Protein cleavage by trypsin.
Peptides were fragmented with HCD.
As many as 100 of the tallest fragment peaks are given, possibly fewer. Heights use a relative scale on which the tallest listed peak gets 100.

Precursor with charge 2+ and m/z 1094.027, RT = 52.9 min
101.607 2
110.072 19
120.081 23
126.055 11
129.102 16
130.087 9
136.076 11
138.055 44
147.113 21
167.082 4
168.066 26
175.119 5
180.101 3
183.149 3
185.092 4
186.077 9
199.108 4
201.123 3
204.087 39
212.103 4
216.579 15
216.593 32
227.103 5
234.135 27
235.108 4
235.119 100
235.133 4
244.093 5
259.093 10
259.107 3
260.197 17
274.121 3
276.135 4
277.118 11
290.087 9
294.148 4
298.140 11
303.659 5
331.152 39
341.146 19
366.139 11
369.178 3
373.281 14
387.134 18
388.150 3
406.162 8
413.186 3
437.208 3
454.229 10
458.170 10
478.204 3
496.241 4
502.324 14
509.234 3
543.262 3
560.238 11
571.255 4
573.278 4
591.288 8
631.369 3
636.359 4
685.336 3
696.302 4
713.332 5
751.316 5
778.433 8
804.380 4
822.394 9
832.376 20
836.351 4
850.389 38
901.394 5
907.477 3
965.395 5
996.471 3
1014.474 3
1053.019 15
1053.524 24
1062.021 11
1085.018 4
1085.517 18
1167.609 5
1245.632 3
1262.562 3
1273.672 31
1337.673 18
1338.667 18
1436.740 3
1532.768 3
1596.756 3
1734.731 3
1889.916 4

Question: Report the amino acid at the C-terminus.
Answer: That is lysine (K).

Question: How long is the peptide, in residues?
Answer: 18 amino acid residues.

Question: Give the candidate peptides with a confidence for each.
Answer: HPNEIC(cam)VPM(ox)SVEFEELLK (99%)

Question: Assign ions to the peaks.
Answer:
y1: 147.113
y2: 260.197
y3: 373.281
y4: 502.324
y5: 631.369
y6: 778.433
y7: 907.477
y11: 1337.673
y12: 1436.740
y13: 1596.756
b2: 235.119
b4: 478.204
b5: 591.288
b6: 751.316
b7: 850.389
y1-H2O: 129.102
y1-NH3: 130.087
y11-CH4SO: 1273.672
y13-CH4SO: 1532.768
b3-H2O: 331.152
b5-H2O: 573.278
b7-H2O: 832.376
b11-H2O: 1262.562
b12-H2O++: 696.302
a7: 822.394
parent-H2O++: 1085.018
parent-NH3++: 1085.517
internal PNE: 341.146
internal EFE-H2O: 388.150
internal EFE: 406.162
internal PNEI: 454.229
internal PM(ox)SVE: 560.238
internal PNEIC(cam)V: 713.332
imm H: 110.072
imm F: 120.081
y11 13C: 1338.667

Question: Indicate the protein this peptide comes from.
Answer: Splicing factor 3A subunit 3 (SF3A3, Q12874, Homo sapiens), residues 98 to 115.

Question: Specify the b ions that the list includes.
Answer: b2, b4, b5, b6 and b7.